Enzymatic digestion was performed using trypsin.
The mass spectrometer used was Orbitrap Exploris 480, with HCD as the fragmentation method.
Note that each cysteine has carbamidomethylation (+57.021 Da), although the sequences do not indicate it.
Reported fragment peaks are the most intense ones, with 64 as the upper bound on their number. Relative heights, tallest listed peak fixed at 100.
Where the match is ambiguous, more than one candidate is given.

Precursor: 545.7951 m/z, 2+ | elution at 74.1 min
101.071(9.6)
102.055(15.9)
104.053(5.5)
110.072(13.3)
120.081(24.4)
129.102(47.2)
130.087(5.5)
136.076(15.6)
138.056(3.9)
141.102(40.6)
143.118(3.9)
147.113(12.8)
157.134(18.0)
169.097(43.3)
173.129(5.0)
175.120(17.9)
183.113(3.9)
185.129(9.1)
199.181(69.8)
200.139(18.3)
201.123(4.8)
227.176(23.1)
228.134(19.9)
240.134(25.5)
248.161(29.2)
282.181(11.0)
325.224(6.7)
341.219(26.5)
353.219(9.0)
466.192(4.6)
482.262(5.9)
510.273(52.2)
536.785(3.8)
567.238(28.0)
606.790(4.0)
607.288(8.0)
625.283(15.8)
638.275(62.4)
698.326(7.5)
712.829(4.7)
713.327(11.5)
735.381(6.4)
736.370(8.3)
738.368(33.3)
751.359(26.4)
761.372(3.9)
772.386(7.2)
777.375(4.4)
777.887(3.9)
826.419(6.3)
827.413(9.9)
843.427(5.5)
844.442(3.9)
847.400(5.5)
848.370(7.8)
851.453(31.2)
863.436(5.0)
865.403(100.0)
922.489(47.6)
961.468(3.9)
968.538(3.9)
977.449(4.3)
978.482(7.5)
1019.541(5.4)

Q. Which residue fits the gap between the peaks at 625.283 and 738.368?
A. A difference of 113.085 is observed; it matches leucine or isoleucine (L/I), residue mass 113.084.

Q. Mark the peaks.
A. 147.113 is y1 +K, 248.161 is y2 +T, 625.283 is y5 +DFD, 738.368 is y6 +L, 851.453 is y7 +L, 922.489 is y8 +A, 1019.541 is y9 +P, 510.273 is y9++, 169.097 is b2 +AP, 240.134 is b3 +A, 353.219 is b4 +L, 843.427 is b8, 129.102 is y1-H2O, 130.087 is y1-NH3, 141.102 is a2, 325.224 is a4, 536.785 is parent-H2O++, 282.181 is internal PAL, 120.081 is imm F

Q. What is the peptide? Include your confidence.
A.
1) APALLDFDTK [0.99]

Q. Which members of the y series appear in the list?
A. y1, y2, y5, y6, y7, y8 and y9.

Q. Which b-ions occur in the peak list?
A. b2, b3, b4 and b8.

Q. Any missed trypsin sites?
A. Missed sites: 0.